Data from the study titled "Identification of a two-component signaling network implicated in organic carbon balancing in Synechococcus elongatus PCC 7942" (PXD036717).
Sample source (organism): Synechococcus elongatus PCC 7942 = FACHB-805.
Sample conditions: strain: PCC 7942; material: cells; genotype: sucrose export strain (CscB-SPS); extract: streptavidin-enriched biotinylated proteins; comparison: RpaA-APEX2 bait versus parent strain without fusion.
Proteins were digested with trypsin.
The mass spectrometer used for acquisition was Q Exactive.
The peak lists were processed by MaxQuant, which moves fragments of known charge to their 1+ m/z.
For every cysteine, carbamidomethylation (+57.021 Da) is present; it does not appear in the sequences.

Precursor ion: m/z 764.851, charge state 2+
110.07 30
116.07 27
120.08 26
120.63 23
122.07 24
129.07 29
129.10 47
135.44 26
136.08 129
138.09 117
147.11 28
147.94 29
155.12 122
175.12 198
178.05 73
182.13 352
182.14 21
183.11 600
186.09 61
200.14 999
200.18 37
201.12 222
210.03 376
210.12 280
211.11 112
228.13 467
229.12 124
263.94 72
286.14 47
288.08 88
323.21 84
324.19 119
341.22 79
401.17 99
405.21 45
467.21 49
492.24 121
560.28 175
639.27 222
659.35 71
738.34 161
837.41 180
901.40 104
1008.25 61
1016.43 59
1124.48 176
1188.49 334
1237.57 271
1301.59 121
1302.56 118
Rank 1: QVLGN(deam)DYVM(ox)STER (confident)
Modified residues: deamidation on N5 and oxidation on M9
Chemical formula: C63H101N17O25S
Share of listed intensity explained: 60%
Backbone bonds with an ion: 9 of 12
Protein: Phycobilisome rod linker polypeptide (Synpcc7942_1049, Q31PE0)
Position in protein: 42-54
Protein's organism: Synechococcus elongatus
Precursor neutral mass: 1527.687 Da
Residues the ladder does not order: Q1-V2, G4-N5, T11-E12
Matched peaks:
mz,ion
136.08,imm(Y)
175.12,y1
200.14,a2
210.12,b2-18
211.11,b2-17
228.13,b2
286.14,internal-LGN(deam)
288.08,internal-GN(deam)D
323.21,b3-18
324.19,b3-17
341.22,b3
401.17,internal-LGN(deam)D
405.21,y3
492.24,y4
639.27,y5
738.34,y6
837.41,y7-64
901.40,y7
1016.43,y8
1124.48,b10
1188.49,y10
1237.57,y11-64
1301.59,y11